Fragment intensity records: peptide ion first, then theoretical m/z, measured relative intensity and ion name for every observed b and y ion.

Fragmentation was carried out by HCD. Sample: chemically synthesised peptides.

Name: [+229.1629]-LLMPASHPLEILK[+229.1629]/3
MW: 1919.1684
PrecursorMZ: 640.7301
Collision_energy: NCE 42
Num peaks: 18
343.254 470 b1
376.276 739 y1
456.338 829 b2
471.315 20 y6++
489.360 659 y2
490.283 90 b7++
538.810 10 b8++
587.379 999 b3
595.352 30 b9++
602.444 330 y3
659.873 40 b10++
684.432 50 b4
731.486 300 y4
755.469 260 b5
842.501 310 b6
844.570 140 y5
941.623 220 y6
979.560 40 b7

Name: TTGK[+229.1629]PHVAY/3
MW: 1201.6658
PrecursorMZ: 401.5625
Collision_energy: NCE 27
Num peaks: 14
182.081 480 y1
203.103 250 b2
253.118 160 y2
309.195 50 b4++
352.187 30 y3
426.250 240 b6++
472.282 30 y6++
475.785 160 b7++
489.246 50 y4
500.793 999 y7++
511.303 220 b8++
551.316 629 y8++
586.298 440 y5
617.382 110 b4

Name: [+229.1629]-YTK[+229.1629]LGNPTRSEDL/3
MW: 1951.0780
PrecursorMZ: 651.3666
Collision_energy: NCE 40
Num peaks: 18
132.102 80 y1
247.129 100 y2
393.234 220 b1
426.273 220 b3++
482.815 170 b4++
494.281 130 b2
511.326 310 b5++
568.347 999 b6++
616.874 50 b7++
619.305 40 y5
667.398 180 b8++
729.909 50 y11++
780.433 120 y12++
817.405 160 y7
931.448 30 y8
988.469 150 y9
1101.553 80 y10
1135.688 50 b6

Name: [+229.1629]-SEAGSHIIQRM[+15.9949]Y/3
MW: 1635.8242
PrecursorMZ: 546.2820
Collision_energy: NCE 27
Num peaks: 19
182.081 78 y1
399.701 999 b6++
446.245 78 b2
456.243 515 b7++
485.218 47 y3
488.755 109 y7++
512.785 125 b8++
517.282 31 b3
574.303 94 b4
576.814 62 b9++
596.301 62 y10++
613.276 265 y4
654.865 47 b10++
661.335 515 b5
726.360 843 y5
728.382 47 b11++
798.394 203 b6
839.444 468 y6
911.478 31 b7

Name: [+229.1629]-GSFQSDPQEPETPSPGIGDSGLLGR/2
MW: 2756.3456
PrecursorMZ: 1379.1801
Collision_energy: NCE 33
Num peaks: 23
175.119 28 y1
232.140 14 y2
287.192 28 b1
345.224 14 y3
374.224 28 b2
515.330 28 y5
521.292 55 b3
602.362 333 y6
649.351 111 b4
717.389 14 y7
736.383 69 b5
774.410 42 y8
851.410 999 b6
1041.569 111 y11
1076.521 55 b8
1128.601 14 y12
1205.564 208 b9
1225.654 139 y13
1326.701 55 y14
1431.659 42 b11
1532.707 42 b12
1552.797 153 y16
1906.950 97 y19

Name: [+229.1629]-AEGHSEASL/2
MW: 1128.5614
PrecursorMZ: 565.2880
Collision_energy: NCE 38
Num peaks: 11
110.071 330 imm(H)
132.102 140 y1
219.134 170 y2
312.669 889 b4++
356.185 929 b5++
420.706 999 b6++
430.250 110 b2
456.225 599 b7++
487.271 420 b3
499.741 220 b8++
624.330 420 b4

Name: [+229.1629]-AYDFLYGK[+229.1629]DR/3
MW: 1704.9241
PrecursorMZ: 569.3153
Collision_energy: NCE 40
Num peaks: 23
175.119 480 y1
290.146 30 y2
301.207 200 b1
352.716 40 y4++
434.248 50 y5++
464.271 110 b2
490.790 30 y6++
564.324 360 y7++
579.298 999 b3
621.838 30 y8++
703.369 90 y9++
704.425 90 y4
708.900 10 b8++
726.366 390 b4
766.414 150 b9++
839.450 170 b5
867.489 130 y5
980.573 70 y6
1002.513 40 b6
1059.535 20 b7
1127.641 40 y7
1242.668 40 y8
1405.731 10 y9

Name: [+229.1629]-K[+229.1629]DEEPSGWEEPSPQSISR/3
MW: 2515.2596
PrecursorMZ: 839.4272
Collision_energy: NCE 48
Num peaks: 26
175.119 410 y1
262.151 180 y2
294.218 70 b1++
344.193 30 y6++
351.731 999 b2++
375.235 80 y3
416.252 400 b3++
462.267 200 y4
480.774 410 b4++
529.300 210 b5++
572.816 150 b6++
587.428 150 b1
590.326 100 y5
601.327 190 b7++
687.378 270 y6
694.367 50 b8++
702.455 370 b2
758.888 30 b9++
774.410 140 y7
823.409 20 b10++
831.498 140 b3
871.463 460 y8
960.540 150 b4
1000.506 60 y9
1129.548 30 y10
1144.625 20 b6